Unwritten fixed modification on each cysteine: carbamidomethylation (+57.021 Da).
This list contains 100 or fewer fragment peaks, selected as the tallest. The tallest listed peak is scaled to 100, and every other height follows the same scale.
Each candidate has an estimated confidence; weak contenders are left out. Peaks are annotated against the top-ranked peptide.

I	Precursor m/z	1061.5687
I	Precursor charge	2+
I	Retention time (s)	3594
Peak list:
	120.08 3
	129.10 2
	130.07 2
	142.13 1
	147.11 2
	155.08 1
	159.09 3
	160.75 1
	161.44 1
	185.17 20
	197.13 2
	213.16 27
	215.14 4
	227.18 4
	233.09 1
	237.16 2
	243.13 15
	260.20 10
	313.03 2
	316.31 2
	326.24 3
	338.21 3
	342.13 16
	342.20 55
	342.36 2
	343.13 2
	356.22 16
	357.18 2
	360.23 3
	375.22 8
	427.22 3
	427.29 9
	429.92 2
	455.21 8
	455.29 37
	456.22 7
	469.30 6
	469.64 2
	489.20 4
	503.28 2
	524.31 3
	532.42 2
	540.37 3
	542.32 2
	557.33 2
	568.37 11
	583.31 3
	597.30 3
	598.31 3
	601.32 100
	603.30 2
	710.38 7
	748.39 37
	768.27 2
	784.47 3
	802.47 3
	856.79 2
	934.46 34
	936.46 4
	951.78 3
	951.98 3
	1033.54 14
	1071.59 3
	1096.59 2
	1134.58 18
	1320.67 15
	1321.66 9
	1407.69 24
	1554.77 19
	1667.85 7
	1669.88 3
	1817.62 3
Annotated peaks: imm(F) at 120.08; y1-H2O at 129.10; y1 at 147.11; imm(W) at 159.09; a2 at 185.17; b2 at 213.16; IE-CO internal at 215.14; IL internal at 227.18; IE internal at 243.13; y2 at 260.20; IEI-H2O internal at 338.21; b3 at 342.20; IEI internal at 356.22; y3 at 375.22; a4 at 427.29; PEDI internal at 455.21; b4 at 455.29; IEIL internal at 469.30; FPED internal at 489.20; b5 at 568.37; y5-H2O at 583.31; y5 at 601.32; y6 at 748.39; b7 at 802.47; y7 at 934.46; y8 at 1033.54; b9-H2O at 1071.59; y9 at 1134.58; y10 at 1320.67; y11 at 1407.69; y12 at 1554.77; y13 at 1667.85
Proposed sequence: VIEILFSWTVWFPEDIK (secure, 99%)
Mods: none; Chemical formula: C106H152N20O26; Monoisotopic mass: 2121.1187 Da; Explained intensity: 81%; Protein: ADP-ribosylation factor-binding protein GGA2 (GGA2, Q9UJY4); Location: 131-147; Protein's organism: Homo sapiens; Residues whose order the peaks leave open: V1-I2, P13-E14

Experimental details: Material from Homo sapiens was analysed. For digestion, trypsin was used. Frag. method: HCD.